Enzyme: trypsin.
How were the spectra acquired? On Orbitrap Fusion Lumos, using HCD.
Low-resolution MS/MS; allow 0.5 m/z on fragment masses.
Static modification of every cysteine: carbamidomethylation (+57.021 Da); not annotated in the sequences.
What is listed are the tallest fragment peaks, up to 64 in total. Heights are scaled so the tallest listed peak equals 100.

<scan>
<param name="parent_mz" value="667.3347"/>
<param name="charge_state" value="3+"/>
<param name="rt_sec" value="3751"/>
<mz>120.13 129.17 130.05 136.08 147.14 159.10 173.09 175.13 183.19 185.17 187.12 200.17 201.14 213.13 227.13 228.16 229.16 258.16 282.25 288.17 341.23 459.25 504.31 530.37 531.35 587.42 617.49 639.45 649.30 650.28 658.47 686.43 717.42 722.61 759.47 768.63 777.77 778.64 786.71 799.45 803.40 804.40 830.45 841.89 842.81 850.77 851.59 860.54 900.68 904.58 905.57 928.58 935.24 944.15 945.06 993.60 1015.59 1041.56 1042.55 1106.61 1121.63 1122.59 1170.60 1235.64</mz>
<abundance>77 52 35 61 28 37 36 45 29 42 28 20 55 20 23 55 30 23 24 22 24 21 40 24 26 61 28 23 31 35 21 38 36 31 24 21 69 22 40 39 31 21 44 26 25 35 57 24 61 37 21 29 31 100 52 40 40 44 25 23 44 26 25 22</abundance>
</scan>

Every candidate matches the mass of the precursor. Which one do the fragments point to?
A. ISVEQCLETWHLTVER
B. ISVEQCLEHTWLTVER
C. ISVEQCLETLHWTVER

Option B: ISVEQCLEHTWLTVER.

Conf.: near certain
Peak identities:
159.10,imm. W
173.09,a2
175.13,y1
183.19,b2-18
201.14,b2
282.25,b3-18
504.31,y4
617.49,y5
717.42,b6
722.61,y11^2+
786.71,y12^2+
799.45,b13^2+
803.40,y6
830.45,b7
841.89,y13-18^2+
850.77,y13^2+
900.68,y14^2+
904.58,y7
905.57,y7 isotope
944.15,y15^2+
1041.56,y8
1042.55,y8 isotope
1170.60,y9